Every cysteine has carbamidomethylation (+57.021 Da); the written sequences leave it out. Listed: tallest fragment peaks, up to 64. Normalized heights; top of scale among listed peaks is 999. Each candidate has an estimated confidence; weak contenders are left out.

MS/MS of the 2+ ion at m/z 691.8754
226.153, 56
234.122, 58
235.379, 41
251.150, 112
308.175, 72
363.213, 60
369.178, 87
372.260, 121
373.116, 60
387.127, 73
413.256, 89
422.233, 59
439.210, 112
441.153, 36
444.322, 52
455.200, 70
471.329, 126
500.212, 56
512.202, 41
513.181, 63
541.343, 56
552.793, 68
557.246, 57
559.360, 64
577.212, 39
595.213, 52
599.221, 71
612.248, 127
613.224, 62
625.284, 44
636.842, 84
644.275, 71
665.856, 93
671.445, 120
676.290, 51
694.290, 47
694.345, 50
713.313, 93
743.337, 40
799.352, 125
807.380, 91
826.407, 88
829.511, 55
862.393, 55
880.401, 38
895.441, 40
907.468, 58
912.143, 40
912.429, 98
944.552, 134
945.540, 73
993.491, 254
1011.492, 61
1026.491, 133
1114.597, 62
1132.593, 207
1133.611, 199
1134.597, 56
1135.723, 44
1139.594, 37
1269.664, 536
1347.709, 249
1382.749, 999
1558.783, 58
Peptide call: IHGMDASISVKPK
ID confidence: 99%
Modifications: none
Calculated monoisotopic mass: 1381.7388 Da
Precursor mass error: -1.8 ppm
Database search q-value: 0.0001
Protein: Intermembrane lipid transfer protein VPS13C (VPS13C, Q709C8)
Location: 1624-1636
Organism: Homo sapiens
Neutral mass: 1381.736 Da
Residues whose order the peaks leave open: I8-S9, P12-K13
Peak assignments:
226.153, 56 y2-H2O
234.122, 58 n/a
235.379, 41 n/a
251.150, 112 b2
308.175, 72 b3
363.213, 60 n/a
369.178, 87 n/a
372.260, 121 y3
373.116, 60 n/a
387.127, 73 n/a
413.256, 89 n/a
422.233, 59 n/a
439.210, 112 b4
441.153, 36 internal HGMD
444.322, 52 n/a
455.200, 70 n/a
471.329, 126 y4
500.212, 56 n/a
512.202, 41 n/a
513.181, 63 n/a
541.343, 56 y5-NH3
552.793, 68 n/a
557.246, 57 n/a
559.360, 64 n/a
577.212, 39 n/a
595.213, 52 n/a
599.221, 71 n/a
612.248, 127 n/a
613.224, 62 n/a
625.284, 44 b6
636.842, 84 n/a
644.275, 71 n/a
665.856, 93 n/a
671.445, 120 y6
676.290, 51 n/a
694.290, 47 b7-H2O
694.345, 50 n/a
713.313, 93 n/a
743.337, 40 n/a
799.352, 125 n/a
807.380, 91 b8-H2O
826.407, 88 n/a
829.511, 55 y8
862.393, 55 n/a
880.401, 38 n/a
895.441, 40 n/a
907.468, 58 n/a
912.143, 40 n/a
912.429, 98 b9
944.552, 134 y9
945.540, 73 n/a
993.491, 254 b10-H2O
1011.492, 61 b10
1026.491, 133 n/a
1114.597, 62 y11-H2O
1132.593, 207 y11
1133.611, 199 n/a
1134.597, 56 n/a
1135.723, 44 n/a
1139.594, 37 b11
1269.664, 536 y12
1347.709, 249 n/a
1382.749, 999 precursor
1558.783, 58 n/a

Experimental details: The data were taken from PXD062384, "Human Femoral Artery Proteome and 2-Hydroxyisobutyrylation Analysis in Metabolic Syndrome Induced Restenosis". Species sampled: Homo sapiens. The study examines how metabolic syndrome relates to restenosis after stenting in peripheral arterial disease, profiling the proteome and lysine 2-hydroxyisobutyrylation (Khib) in human femoral artery tissue. Whole-proteome and Khib-modified peptide analyses were performed on restenotic vessels from patients with and without metabolic syndrome. Proteins were digested with trypsin. Instrument | timsTOF Pro. These are deconvoluted peaks, so an ion of higher charge, the precursor included, can appear at its 1+ m/z.